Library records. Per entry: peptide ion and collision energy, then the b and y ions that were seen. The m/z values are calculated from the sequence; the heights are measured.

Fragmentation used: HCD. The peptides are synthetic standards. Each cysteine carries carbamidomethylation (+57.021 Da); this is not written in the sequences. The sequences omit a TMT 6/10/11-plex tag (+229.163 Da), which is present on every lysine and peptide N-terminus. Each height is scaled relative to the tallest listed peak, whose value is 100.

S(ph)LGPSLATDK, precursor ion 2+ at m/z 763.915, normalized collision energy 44
peak 376.276 100 "y1"
peak 397.169 20 "b1"
peak 491.303 17 "y2"
peak 567.274 4 "b3"
peak 592.350 20 "y3"
peak 663.387 20 "y4"
peak 776.472 6 "y5"
peak 863.504 4 "y6"
peak 960.556 5 "y7"
peak 1017.578 6 "y8"
peak 1130.662 2 "y9"

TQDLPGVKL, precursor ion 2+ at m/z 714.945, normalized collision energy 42
peak 331.218 16 "b1"
peak 459.276 9 "b2"
peak 489.360 19 "y2"
peak 574.303 100 "b3"
peak 588.428 5 "y3"
peak 645.450 6 "y4"
peak 649.398 3 "b8^2"
peak 687.387 20 "b4"
peak 742.502 44 "y5"
peak 784.440 3 "b5"
peak 841.462 7 "b6"
peak 855.586 10 "y6"
peak 940.530 5 "b7"
peak 970.613 2 "y7"
peak 1098.672 1 "y8"

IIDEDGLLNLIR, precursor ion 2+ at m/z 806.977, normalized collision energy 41
peak 175.119 55 "y1"
peak 288.203 7 "y2"
peak 343.254 54 "b1"
peak 401.287 8 "y3"
peak 456.338 20 "b2"
peak 515.330 7 "y4"
peak 571.365 39 "b3"
peak 628.414 6 "y5"
peak 700.408 9 "b4"
peak 741.498 3 "y6"
peak 798.520 100 "y7"
peak 815.435 28 "b5"
peak 872.456 55 "b6"
peak 913.547 11 "y8"
peak 985.540 42 "b7"
peak 1042.589 37 "y9"
peak 1098.624 12 "b8"
peak 1157.616 14 "y10"
peak 1212.667 12 "b9"
peak 1270.700 21 "y11"
peak 1325.751 1 "b10"

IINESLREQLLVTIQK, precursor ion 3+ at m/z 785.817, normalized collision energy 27
peak 343.254 70 "b1"
peak 376.276 90 "y1"
peak 456.338 30 "b2"
peak 504.334 90 "y2"
peak 528.324 20 "b7^2"
peak 570.381 10 "b3"
peak 592.845 20 "b8^2"
peak 617.418 40 "y3"
peak 656.875 20 "b9^2"
peak 699.424 50 "b4"
peak 713.417 40 "b10^2"
peak 718.466 100 "y4"
peak 769.959 60 "b11^2"
peak 817.534 50 "y5"
peak 819.493 60 "b12^2"
peak 829.014 60 "y12^2"
peak 870.017 50 "b13^2"
peak 899.540 20 "b6"
peak 926.559 20 "b14^2"
peak 930.619 40 "y6"
peak 950.557 40 "y14^2"
peak 990.588 30 "b15^2"
peak 1007.099 100 "y15^2"
peak 1043.703 10 "y7"
peak 1171.761 10 "y8"
peak 1637.979 10 "b12"

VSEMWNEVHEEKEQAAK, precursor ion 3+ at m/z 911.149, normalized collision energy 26
peak 329.239 73 "b1"
peak 376.276 100 "y1"
peak 416.271 23 "b2"
peak 447.313 47 "y2"
peak 518.350 43 "y3"
peak 545.313 66 "b3"
peak 566.858 42 "y6^2"
peak 631.379 43 "y7^2"
peak 646.409 51 "y4"
peak 671.327 11 "b9^2"
peak 676.354 72 "b4"
peak 695.901 49 "y8^2"
peak 735.848 13 "b10^2"
peak 764.430 99 "y9^2"
peak 775.451 48 "y5"
peak 800.369 8 "b11^2"
peak 813.964 53 "y10^2"
peak 862.433 44 "b5"
peak 878.486 30 "y11^2"
peak 935.507 37 "y12^2"
peak 976.476 32 "b6"
peak 978.998 20 "b12^2"
peak 1028.547 27 "y13^2"
peak 1043.519 22 "b13^2"
peak 1094.067 37 "y14^2"
peak 1105.519 92 "b7"
peak 1107.549 36 "b14^2"
peak 1132.709 23 "y6"
peak 1143.067 20 "b15^2"
peak 1158.588 9 "y15^2"
peak 1178.586 19 "b16^2"
peak 1202.104 59 "y16^2"
peak 1204.587 64 "b8"
peak 1261.752 26 "y7"
peak 1341.646 15 "b9"
peak 1390.794 22 "y8"
peak 1470.688 18 "b10"
peak 1527.853 23 "y9"

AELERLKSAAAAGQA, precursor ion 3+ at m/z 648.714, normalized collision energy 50
peak 218.114 8 "y2"
peak 275.135 8 "y3"
peak 301.207 70 "b1"
peak 430.250 100 "b2"
peak 543.334 62 "b3"
peak 636.883 25 "y11^2"
peak 649.913 12 "b7^2"
peak 672.377 53 "b4"
peak 693.429 12 "b8^2"
peak 728.948 23 "b9^2"
peak 757.946 8 "y13^2"
peak 764.467 20 "b10^2"
peak 799.985 10 "b11^2"
peak 828.478 7 "b5"
peak 941.562 20 "b6"

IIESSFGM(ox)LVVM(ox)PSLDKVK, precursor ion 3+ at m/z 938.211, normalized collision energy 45
peak 343.254 60 "b1"
peak 376.276 33 "y1"
peak 416.805 20 "y3^2"
peak 456.338 37 "b2"
peak 475.344 18 "y2"
peak 530.860 4 "y5^2"
peak 574.376 2 "y6^2"
peak 585.381 47 "b3"
peak 622.903 16 "y7^2"
peak 672.413 32 "b4"
peak 759.445 65 "b5"
peak 832.602 28 "y3"
peak 906.513 21 "b6"
peak 947.629 9 "y4"
peak 963.535 100 "b7"
peak 1060.713 5 "y5"
peak 1110.570 19 "b8"
peak 1147.745 4 "y6"
peak 1223.654 4 "b9"
peak 1244.798 23 "y7"
peak 1322.723 1 "b10"

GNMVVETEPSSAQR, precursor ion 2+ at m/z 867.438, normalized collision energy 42
peak 175.119 70 "y1"
peak 287.192 34 "b1"
peak 303.178 8 "y2"
peak 374.215 9 "y3"
peak 401.235 86 "b2"
peak 461.247 11 "y4"
peak 532.275 100 "b3"
peak 548.279 6 "y5"
peak 631.344 91 "b4"
peak 645.331 91 "y6"
peak 730.412 36 "b5"
peak 774.374 7 "y7"
peak 859.455 38 "b6"
peak 875.422 22 "y8"
peak 960.502 16 "b7"
peak 1004.464 8 "y9"
peak 1089.545 14 "b8"
peak 1103.533 13 "y10"
peak 1202.601 5 "y11"